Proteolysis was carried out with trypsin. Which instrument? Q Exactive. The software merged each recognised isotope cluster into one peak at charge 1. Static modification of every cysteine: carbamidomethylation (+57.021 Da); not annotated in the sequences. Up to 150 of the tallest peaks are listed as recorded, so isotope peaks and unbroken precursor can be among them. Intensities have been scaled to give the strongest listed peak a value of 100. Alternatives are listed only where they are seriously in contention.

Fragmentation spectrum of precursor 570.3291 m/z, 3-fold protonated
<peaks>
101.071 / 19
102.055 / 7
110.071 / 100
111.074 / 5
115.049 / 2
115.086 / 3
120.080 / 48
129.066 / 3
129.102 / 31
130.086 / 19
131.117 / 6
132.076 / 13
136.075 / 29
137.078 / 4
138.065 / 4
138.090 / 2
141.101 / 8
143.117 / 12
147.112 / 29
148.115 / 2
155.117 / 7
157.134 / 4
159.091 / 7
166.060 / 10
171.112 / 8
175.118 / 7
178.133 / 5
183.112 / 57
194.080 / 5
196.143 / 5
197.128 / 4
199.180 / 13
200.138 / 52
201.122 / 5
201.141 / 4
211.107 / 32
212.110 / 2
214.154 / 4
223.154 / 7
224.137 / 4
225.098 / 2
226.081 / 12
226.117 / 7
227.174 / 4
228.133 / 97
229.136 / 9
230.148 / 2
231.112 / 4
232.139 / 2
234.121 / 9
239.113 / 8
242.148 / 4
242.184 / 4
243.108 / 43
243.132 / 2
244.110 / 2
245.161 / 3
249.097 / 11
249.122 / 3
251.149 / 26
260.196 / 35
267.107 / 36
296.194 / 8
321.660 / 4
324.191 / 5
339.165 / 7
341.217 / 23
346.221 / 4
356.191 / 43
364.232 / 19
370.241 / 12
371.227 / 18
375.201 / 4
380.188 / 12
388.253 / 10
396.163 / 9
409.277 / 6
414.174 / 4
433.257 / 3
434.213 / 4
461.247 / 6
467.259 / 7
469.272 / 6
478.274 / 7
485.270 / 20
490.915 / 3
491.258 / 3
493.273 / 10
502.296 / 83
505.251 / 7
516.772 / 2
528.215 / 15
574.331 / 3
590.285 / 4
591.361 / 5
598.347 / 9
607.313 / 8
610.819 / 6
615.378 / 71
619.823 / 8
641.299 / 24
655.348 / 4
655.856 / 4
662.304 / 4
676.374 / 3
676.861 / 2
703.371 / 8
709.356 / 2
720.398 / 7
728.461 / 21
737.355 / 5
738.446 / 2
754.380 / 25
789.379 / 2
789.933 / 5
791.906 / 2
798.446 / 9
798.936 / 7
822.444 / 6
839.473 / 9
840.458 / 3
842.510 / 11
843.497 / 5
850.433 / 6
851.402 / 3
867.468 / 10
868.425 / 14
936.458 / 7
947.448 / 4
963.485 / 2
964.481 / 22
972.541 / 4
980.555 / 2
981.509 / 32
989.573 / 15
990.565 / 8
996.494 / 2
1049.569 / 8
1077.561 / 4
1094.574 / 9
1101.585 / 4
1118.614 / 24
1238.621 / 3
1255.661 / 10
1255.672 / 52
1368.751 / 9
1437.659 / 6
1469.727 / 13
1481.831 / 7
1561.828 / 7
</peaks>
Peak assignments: 147.112 [y1 +K]; 260.196 [y2 +L]; 388.253 [y3 +Q]; 502.296 [y4 +N]; 615.378 [y5 +L]; 728.461 [y6 +L]; 842.510 [y7 +N]; 989.573 [y8 +F]; 1118.614 [y9 +E]; 1255.672 [y10 +H]; 1368.751 [y11 +L]; 1481.831 [y12 +L]; 798.446 [y13++ +N]; 228.133 [b2 +LN]; 341.217 [b3 +L]; 591.361 [b5 +LH]; 720.398 [b6 +E]; 867.468 [b7 +F]; 981.509 [b8 +N]; 491.258 [b8++]; 129.102 [y1-H2O]; 130.086 [y1-NH3]; 242.184 [y2-H2O]; 370.241 [y3-H2O]; 371.227 [y3-NH3]; 485.270 [y4-NH3]; 598.347 [y5-NH3]; 972.541 [y8-NH3]; 1101.585 [y9-NH3]; 619.823 [y10-NH3++]; 676.374 [y11-NH3++]; 789.933 [y13-NH3++]; 211.107 [b2-NH3]; 324.191 [b3-NH3]; 574.331 [b5-NH3]; 703.371 [b6-NH3]; 850.433 [b7-NH3]; 964.481 [b8-NH3]; 1077.561 [b9-NH3]; 200.138 [a2]; 839.473 [a7]; 199.180 [internal-LL-CO]; 214.154 [internal-QL-CO]; 223.154 [internal-LH-CO]; 227.174 [internal-LL]; 239.113 [internal-HE-CO]; 242.148 [internal-QL]; 243.108 [internal-NQ]; 249.097 [internal-HE-H2O]; 251.149 [internal-LH]; 267.107 [internal-HE]; 356.191 [internal-LNQ]; 364.232 [internal-LLH]; 375.201 [internal-FNL]; 380.188 [internal-LHE]; 396.163 [internal-HEF-H2O]; 414.174 [internal-HEF]; 469.272 [internal-LLNQ]; 478.274 [internal-NLLH]; 493.273 [internal-LLHE]; 528.215 [internal-HEFN]; 101.071 [immonium Q]; 102.055 [immonium E]; 110.071 [immonium H]; 120.080 [immonium F]; 111.074 [immonium H 13C]; 148.115 [y1 13C]; 201.141 [a2 13C]; 212.110 [b2-NH3 13C]; 229.136 [b2 13C]; 244.110 [internal-NQ 13C]
Leading candidate: LNLLHEFNLLNQLK [0.99]
Modified residues: none; Molecular formula: C79H129N21O21; Calculated mass: 1707.9672 Da; Error: -1.0 ppm; Explained intensity: 71%; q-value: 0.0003; Precursor neutral mass: 1707.965 Da; Residues the ladder does not order: none